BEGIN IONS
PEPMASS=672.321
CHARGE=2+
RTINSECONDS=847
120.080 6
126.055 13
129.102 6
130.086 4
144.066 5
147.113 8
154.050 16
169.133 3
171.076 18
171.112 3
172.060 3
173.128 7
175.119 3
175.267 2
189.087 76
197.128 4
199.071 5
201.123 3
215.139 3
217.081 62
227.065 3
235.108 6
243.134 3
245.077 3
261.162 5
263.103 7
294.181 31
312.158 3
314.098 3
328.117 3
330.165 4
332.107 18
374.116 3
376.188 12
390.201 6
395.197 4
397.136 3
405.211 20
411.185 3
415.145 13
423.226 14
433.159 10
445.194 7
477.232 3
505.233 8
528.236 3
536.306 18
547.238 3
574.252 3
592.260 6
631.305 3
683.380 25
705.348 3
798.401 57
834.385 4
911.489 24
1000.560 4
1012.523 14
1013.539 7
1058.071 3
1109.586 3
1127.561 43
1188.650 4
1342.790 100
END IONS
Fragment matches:
mz,ion
147.113,y1 +K
294.181,y2 +F
423.226,y3 +E
536.306,y4 +L
683.380,y5 +F
798.401,y6 +D
911.489,y7 +I
1012.523,y8 +T
1127.561,y9 +D
217.081,b2 +SE
332.107,b3 +D
433.159,b4 +T
129.102,y1-H2O
130.086,y1-NH3
405.211,y3-H2O
199.071,b2-H2O
314.098,b3-H2O
415.145,b4-H2O
528.236,b5-H2O
189.087,a2
197.128,int. TI-H2O
215.139,int. TI
227.065,int. ED-H2O
235.108,int. DF-CO
243.134,int. LE
245.077,int. ED
261.162,int. FL
263.103,int. DF
330.165,int. DTI
376.188,int. IDF
390.201,int. FLE
445.194,int. DTID
477.232,int. TIDF
120.080,imm F
Assignment: SEDTIDFLEFK
Est. probability: 0.99
Modifications: none | Molecular formula: C61H90N12O22 | Theoretical neutral mass: 1342.6293 Da | Explained intensity: 68% | Bond coverage: 9 of 10 | Precursor neutral mass: 1342.627 Da | Residues whose order the peaks leave open: S1-E2

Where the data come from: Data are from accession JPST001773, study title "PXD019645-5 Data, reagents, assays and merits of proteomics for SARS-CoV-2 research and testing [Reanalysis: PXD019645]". Deep-scale proteomes of cell line models used in SARS-CoV-2 research (Calu-3, Caco-2, ACE2-transfected A549, Vero E6) and proteome changes upon viral infection of Vero E6 cells, reanalysed here. The digesting enzyme was trypsin. Measurements were performed with Orbitrap Fusion Lumos as the instrument.